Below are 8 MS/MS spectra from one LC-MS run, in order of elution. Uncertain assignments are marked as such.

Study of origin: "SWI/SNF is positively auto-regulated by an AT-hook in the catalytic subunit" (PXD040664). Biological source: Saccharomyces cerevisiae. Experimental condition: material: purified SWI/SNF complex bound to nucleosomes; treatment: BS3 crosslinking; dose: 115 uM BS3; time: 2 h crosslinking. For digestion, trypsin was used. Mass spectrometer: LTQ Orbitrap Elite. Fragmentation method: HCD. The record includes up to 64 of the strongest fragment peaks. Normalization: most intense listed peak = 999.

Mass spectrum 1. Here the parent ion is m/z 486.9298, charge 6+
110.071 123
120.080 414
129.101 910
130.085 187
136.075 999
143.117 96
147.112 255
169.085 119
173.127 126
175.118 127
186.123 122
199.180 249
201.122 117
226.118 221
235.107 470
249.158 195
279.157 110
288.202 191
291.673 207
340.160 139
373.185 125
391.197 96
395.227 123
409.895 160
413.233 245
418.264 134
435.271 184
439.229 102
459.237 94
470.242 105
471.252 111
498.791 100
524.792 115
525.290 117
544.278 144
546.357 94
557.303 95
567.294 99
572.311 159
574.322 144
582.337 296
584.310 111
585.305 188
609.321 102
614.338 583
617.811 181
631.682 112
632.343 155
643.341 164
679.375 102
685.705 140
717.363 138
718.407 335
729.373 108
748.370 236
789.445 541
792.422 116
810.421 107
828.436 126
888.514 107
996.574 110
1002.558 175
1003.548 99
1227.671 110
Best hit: DFKPPYIYSHVNKVPQNVAGDKTAVK as its M+1 isotope (confidence 0.75); else DFKPPYIYSHVN[+0.9840]KVPQNVAGDKTAVK (confidence 0.10)
Either deamidation, or the instrument picked a heavier isotope.
Interpreted peaks for the first candidate:
| m/z | ion |
|---|---|
| 110.07 | immonium H |
| 120.08 | immonium F |
| 129.10 | y1-H2O |
| 130.09 | y1-NH3 |
| 136.08 | immonium Y |
| 147.11 | y1 |
| 201.12 | y4-NH3^2 |
| 226.12 | internal PQ |
| 235.11 | a2 |
| 340.16 | internal PQN |
| 373.19 | b3-H2O |
| 391.20 | b3 |
| 395.23 | y8^2 |
| 409.90 | y12^3 |
| 418.26 | y4 |
| 439.23 | internal VPQN |
| 470.24 | b4-H2O |
| 546.36 | y5 |
| 557.30 | y11-NH3^2 |
| 567.29 | b5-H2O |
| 585.31 | b5 |
| 614.34 | y12^2 |
| 685.71 | y19^3 |
| 718.41 | y7 |
| 748.37 | b6 |
| 789.45 | y8 |
| 888.51 | y9 |
| 1002.56 | y10 |
| 1227.67 | y12 |

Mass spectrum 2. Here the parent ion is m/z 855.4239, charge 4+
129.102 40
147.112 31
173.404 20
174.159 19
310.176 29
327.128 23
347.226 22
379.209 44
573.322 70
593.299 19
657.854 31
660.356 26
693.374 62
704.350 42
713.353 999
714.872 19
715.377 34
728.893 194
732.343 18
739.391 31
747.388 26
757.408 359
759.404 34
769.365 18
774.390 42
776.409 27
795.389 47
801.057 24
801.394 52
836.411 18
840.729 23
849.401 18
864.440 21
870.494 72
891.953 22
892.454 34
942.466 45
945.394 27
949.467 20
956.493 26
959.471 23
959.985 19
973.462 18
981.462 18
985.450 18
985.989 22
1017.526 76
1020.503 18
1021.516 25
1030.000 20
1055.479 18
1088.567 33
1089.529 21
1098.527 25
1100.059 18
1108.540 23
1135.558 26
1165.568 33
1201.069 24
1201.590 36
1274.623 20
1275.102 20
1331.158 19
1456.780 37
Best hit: LPGKVNTKEEFAAAPNDTSSGTNAM[+15.9949]LPSPESLK as its M+1 isotope (confidence 0.80); else LPGKVNTKEEFAAAPNDTSSGTN[+0.9840]AM[+15.9949]LPSPESLK (confidence 0.05)
Either deamidation, or the instrument picked a heavier isotope.
Interpreted peaks for the first candidate:
| m/z | ion |
|---|---|
| 129.10 | y1-H2O |
| 147.11 | y1 |
| 327.13 | internal PND |
| 347.23 | y3 |
| 379.21 | y7^2 |
| 573.32 | y5 |
| 593.30 | y11-NH3^2 |
| 657.85 | b12^2 |
| 660.36 | y6 |
| 693.37 | b13^2 |
| 728.89 | b14^2 |
| 739.39 | y7-H2O |
| 757.41 | y7 |
| 801.06 | b24^3 |
| 801.39 | b24^3 iso1 |
| 870.49 | y8 |
| 891.95 | b17^2 |
| 892.45 | b17^2 iso1 |
| 942.47 | b18^2 |
| 981.46 | y19^2 |
| 985.99 | b19^2 |
| 1017.53 | y9 |
| 1020.50 | b20-H2O^2 |
| 1088.57 | y10 |
| 1108.54 | b22^2 |
| 1165.57 | b23^2 |
| 1201.07 | b24^2 |
| 1331.16 | b26^2 |
| 1456.78 | b14 |

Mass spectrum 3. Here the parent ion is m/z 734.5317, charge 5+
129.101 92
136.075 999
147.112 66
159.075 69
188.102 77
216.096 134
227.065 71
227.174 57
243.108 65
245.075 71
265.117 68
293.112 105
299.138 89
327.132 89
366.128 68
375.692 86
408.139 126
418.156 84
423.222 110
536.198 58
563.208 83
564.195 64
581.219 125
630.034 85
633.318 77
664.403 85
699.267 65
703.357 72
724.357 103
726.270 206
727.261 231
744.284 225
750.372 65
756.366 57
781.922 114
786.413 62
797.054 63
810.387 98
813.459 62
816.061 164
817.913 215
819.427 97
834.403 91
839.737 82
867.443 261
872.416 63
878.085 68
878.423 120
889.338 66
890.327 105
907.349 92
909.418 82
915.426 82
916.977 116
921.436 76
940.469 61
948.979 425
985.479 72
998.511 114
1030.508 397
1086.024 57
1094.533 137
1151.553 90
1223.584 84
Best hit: NTSDYYYEDAGSNQYYVTQHDKM[+15.9949]VDKIFEK as its M+1 isotope (confidence 0.98)
Molecular formula: C162H231N39O57S
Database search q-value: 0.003
Order not shown by the fragments: N1-T2, S3-D4, T18-Q19, H20-D25, K26-I27, F28-E29
Interpreted peaks:
| m/z | ion |
|---|---|
| 129.10 | y1-H2O |
| 136.08 | immonium Y |
| 147.11 | y1 |
| 188.10 | a2 |
| 216.10 | b2 |
| 227.07 | internal ED-H2O |
| 243.11 | internal NQ |
| 245.08 | internal ED |
| 265.12 | internal YE-CO |
| 293.11 | internal YE |
| 299.14 | internal YY-CO |
| 327.13 | internal YY |
| 366.13 | internal SDY |
| 408.14 | internal YED |
| 418.16 | b4 |
| 423.22 | y3 |
| 563.21 | b5-H2O |
| 564.20 | b5-NH3 |
| 581.22 | b5 |
| 664.40 | y5 |
| 703.36 | y11^2 |
| 726.27 | b6-H2O |
| 727.26 | b6-NH3 |
| 744.28 | b6 |
| 797.05 | y19^3 |
| 816.06 | y20^3 |
| 817.91 | y13^2 |
| 839.74 | y21^3 |
| 867.44 | y14^2 |
| 878.09 | y22^3 |
| 878.42 | y22^3 iso1 |
| 889.34 | b7-H2O |
| 890.33 | b7-NH3 |
| 907.35 | b7 |
| 916.98 | y15-CH4SO^2 |
| 940.47 | y15-NH3^2 |
| 948.98 | y15^2 |
| 998.51 | y16-CH4SO^2 |
| 1030.51 | y16^2 |
| 1086.02 | y17-NH3^2 |
| 1094.53 | y17^2 |
| 1151.55 | y18^2 |
| 1223.58 | y20^2 |

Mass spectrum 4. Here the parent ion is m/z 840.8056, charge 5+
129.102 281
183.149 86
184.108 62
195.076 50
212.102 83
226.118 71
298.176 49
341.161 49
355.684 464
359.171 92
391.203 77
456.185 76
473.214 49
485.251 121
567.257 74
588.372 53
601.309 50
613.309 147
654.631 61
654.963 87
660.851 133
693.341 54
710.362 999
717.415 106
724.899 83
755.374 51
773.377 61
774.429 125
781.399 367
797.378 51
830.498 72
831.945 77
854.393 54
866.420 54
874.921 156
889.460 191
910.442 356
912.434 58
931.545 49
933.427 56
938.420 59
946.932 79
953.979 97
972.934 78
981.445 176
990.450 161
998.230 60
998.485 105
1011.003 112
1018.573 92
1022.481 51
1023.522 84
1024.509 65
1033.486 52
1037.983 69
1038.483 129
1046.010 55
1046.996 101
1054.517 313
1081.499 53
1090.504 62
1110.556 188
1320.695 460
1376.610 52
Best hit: NPFNKPN[+0.9840]IETGENHNGQSISNEN[+0.9840]DVKPISIEAPQFYR (confidence 0.55); else NPFNKPNIETGENHN[+0.9840]GQSISNEN[+0.9840]DVKPISIEAPQFYR (confidence 0.30); else NPFNKPNIETGEN[+0.9840]HNGQSISNEN[+0.9840]DVKPISIEAPQFYR (confidence 0.10)
Too few site-determining ions to place the modification firmly.
Interpreted peaks for the first candidate:
| m/z | ion |
|---|---|
| 184.11 | a2 |
| 195.08 | b2-NH3 |
| 212.10 | b2 |
| 226.12 | internal PQ |
| 298.18 | internal PIS |
| 341.16 | b3-H2O |
| 355.68 | y5^2 |
| 359.17 | b3 |
| 391.20 | y6^2 |
| 456.19 | b4-NH3 |
| 473.21 | b4 |
| 485.25 | y3 |
| 601.31 | b5 |
| 613.31 | y4 |
| 660.85 | y11^2 |
| 693.34 | y5-NH3 |
| 710.36 | y5 |
| 724.90 | y12^2 |
| 774.43 | y13^2 |
| 781.40 | y6 |
| 831.95 | y14^2 |
| 854.39 | b15^2 |
| 889.46 | y15^2 |
| 910.44 | y7 |
| 938.42 | b17-NH3^2 |
| 946.93 | b17^2 |
| 953.98 | y16^2 |
| 981.45 | b18-H2O^2 |
| 990.45 | b18^2 |
| 1011.00 | y17^2 |
| 1023.52 | y8 |
| 1037.98 | b19-H2O^2 |
| 1038.48 | b9-NH3 |
| 1046.01 | y18-NH3^2 |
| 1047.00 | b19^2 |
| 1054.52 | y18^2 |
| 1081.50 | b20-H2O^2 |
| 1090.50 | b20^2 |
| 1110.56 | y9 |
| 1320.70 | y11 |
| 1376.61 | b25^2 |

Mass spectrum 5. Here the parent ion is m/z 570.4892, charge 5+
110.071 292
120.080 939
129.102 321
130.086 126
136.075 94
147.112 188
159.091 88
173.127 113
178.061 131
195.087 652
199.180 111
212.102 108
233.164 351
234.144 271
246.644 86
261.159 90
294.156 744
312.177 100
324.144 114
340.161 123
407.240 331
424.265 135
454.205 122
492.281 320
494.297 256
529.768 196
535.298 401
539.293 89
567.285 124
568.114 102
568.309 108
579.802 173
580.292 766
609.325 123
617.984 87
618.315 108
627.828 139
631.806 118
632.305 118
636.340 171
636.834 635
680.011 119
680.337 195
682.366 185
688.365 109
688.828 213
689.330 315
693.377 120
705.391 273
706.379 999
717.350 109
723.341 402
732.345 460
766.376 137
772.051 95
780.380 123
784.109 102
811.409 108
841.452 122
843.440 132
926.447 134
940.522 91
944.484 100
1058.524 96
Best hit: GHVLQFEWHQNSLLTNTHPN[+0.9840]FLSK (confidence 0.99)
Molecular formula: C130H190N36O37
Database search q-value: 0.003
Order not shown by the fragments: G1-H2, H9-Q10, F21-L22
Interpreted peaks:
| m/z | ion |
|---|---|
| 110.07 | immonium H |
| 120.08 | immonium F |
| 129.10 | y1-H2O |
| 130.09 | y1-NH3 |
| 147.11 | y1 |
| 159.09 | immonium W |
| 195.09 | b2 |
| 233.16 | internal FL-CO |
| 234.14 | y2 |
| 261.16 | internal FL |
| 294.16 | b3 |
| 324.14 | internal WH |
| 407.24 | b4 |
| 454.21 | internal TNTH |
| 494.30 | y4 |
| 529.77 | y9^2 |
| 535.30 | b5 |
| 580.29 | y10^2 |
| 609.33 | y5 |
| 617.98 | y16^3 |
| 618.32 | y16^3 iso1 |
| 627.83 | y11-H2O^2 |
| 631.81 | b10^2 |
| 632.31 | b10^2 iso1 |
| 636.83 | y11^2 |
| 680.01 | y17^3 |
| 682.37 | b6 |
| 688.37 | y6-H2O |
| 688.83 | b11^2 |
| 689.33 | b11^2 iso1 |
| 693.38 | y12^2 |
| 706.38 | y6 |
| 723.34 | b12-H2O^2 |
| 732.35 | b12^2 |
| 772.05 | y19^3 |
| 780.38 | b13-NH3^2 |
| 811.41 | b7 |
| 843.44 | y7 |
| 944.48 | y8 |
| 1058.52 | y9 |

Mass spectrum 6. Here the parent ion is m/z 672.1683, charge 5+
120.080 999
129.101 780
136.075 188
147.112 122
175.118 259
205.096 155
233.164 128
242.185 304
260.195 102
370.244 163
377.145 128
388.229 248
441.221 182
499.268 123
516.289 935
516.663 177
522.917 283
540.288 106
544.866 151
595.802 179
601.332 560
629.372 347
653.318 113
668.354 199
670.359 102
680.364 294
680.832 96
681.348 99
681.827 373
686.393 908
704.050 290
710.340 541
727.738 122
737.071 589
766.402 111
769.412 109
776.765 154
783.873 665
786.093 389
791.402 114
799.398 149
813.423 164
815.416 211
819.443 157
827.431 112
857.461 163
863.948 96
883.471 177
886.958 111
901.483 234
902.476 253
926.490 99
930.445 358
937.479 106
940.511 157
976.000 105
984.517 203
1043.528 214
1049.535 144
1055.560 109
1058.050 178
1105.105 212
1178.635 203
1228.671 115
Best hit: LKQLTPNEIKELEHLHDAVFVNTGLQNVR as its M+1 isotope (confidence 0.90)
Molecular formula: C149H243N43O45
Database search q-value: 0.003
Order not shown by the fragments: L1-K2, L4-D17, N22-T23, N27-V28
Interpreted peaks:
| m/z | ion |
|---|---|
| 120.08 | immonium F |
| 175.12 | y1 |
| 233.16 | b4-H2O^2 |
| 242.19 | b2 |
| 370.24 | b3 |
| 388.23 | y3 |
| 499.27 | y4-NH3 |
| 516.29 | y4 |
| 629.37 | y5 |
| 680.36 | b17^3 |
| 686.39 | y6 |
| 704.05 | b18^3 |
| 737.07 | b19^3 |
| 786.09 | b20^3 |
| 883.47 | y8-H2O |
| 901.48 | y8 |
| 1055.56 | b18^2 |
| 1105.11 | b19^2 |
| 1178.64 | b20^2 |
| 1228.67 | y11-H2O |

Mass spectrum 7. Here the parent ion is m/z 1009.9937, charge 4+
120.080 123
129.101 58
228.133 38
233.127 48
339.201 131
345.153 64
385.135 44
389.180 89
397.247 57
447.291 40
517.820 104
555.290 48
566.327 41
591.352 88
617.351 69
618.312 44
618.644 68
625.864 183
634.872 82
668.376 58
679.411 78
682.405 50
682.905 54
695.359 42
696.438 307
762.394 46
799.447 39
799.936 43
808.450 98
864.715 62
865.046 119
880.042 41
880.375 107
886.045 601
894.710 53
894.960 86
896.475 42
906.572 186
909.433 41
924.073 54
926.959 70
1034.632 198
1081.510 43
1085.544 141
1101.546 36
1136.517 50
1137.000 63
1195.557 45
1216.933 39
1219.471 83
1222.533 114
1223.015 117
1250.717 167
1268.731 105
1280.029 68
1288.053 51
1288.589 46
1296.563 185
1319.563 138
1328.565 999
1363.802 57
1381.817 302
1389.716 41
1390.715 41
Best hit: KLNLNLPLQFSLPN[+0.9840]GDNSTTTNTDQNNATM[+15.9949]GEETAKK (confidence 0.25); else KLNLNLPLQFSLPNGDNSTTTNTDQN[+0.9840]NATM[+15.9949]GEETAKK (confidence 0.20); else KLNLNLPLQFSLPNGDN[+0.9840]STTTNTDQNNATM[+15.9949]GEETAKK (confidence 0.20); else KLNLNLPLQFSLPNGDNSTTTN[+0.9840]TDQNNATM[+15.9949]GEETAKK (confidence 0.15)
Too few site-determining ions to place the modification firmly.
Interpreted peaks for the first candidate:
| m/z | ion |
|---|---|
| 120.08 | immonium F |
| 129.10 | y1-H2O |
| 228.13 | internal LN |
| 339.20 | b3-NH3 |
| 385.14 | internal PN[+0.9840]GD |
| 397.25 | b7^2 |
| 447.29 | y4 |
| 517.82 | b9^2 |
| 566.33 | b5-NH3 |
| 591.35 | b10^2 |
| 625.86 | b11-H2O^2 |
| 634.87 | b11^2 |
| 679.41 | b6-NH3 |
| 682.41 | b12-H2O^2 |
| 682.91 | b12-NH3^2 |
| 696.44 | b6 |
| 762.39 | y7 |
| 886.05 | y25^3 |
| 906.57 | b8 |
| 909.43 | y8 |
| 1034.63 | b9 |
| 1081.51 | y10 |
| 1195.56 | y11 |
| 1222.53 | y23^2 |
| 1250.72 | b11-H2O |
| 1268.73 | b11 |
| 1280.03 | y24^2 |
| 1296.56 | y25-CH4SO^2 |
| 1319.56 | y25-H2O^2 |
| 1328.57 | y25^2 |
| 1363.80 | b12-H2O |
| 1381.82 | b12 |

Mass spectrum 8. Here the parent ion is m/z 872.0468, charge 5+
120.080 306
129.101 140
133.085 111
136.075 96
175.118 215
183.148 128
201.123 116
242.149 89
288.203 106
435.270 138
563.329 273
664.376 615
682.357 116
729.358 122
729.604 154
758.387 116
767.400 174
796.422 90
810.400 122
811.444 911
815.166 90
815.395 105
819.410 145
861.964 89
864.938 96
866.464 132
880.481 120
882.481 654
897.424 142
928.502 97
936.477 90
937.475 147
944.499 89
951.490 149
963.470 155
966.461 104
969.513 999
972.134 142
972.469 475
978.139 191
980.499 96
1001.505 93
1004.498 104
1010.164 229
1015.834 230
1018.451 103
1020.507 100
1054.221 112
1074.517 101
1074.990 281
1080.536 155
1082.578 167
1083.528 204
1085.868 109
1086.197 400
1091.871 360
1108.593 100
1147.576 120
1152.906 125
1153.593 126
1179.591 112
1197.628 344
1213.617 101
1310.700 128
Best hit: QDGSYTYHSTNKDNKAELIKPIQNGEIIDISAFTQFLR as its M+1 isotope (confidence 0.45); else QDGSYTYHSTNKDNKAELIKPIQN[+0.9840]GEIIDISAFTQFLR (confidence 0.30); else QDGSYTYHSTN[+0.9840]KDNKAELIKPIQNGEIIDISAFTQFLR (confidence 0.05); else QDGSYTYHSTNKDN[+0.9840]KAELIKPIQNGEIIDISAFTQFLR (confidence 0.05)
Either deamidation, or the instrument picked a heavier isotope.
Interpreted peaks for the first candidate:
| m/z | ion |
|---|---|
| 120.08 | immonium F |
| 136.08 | immonium Y |
| 175.12 | y1 |
| 201.12 | internal IS |
| 242.15 | internal IQ |
| 288.20 | y2 |
| 435.27 | y3 |
| 563.33 | y4 |
| 664.38 | y5 |
| 796.42 | y14-H2O^2 |
| 811.44 | y6 |
| 882.48 | y7 |
| 969.51 | y8 |
| 978.14 | b26^3 |
| 1015.83 | b27^3 |
| 1018.45 | b18-NH3^2 |
| 1074.99 | b19-NH3^2 |
| 1091.87 | b29^3 |
| 1197.63 | y10 |
| 1310.70 | y11 |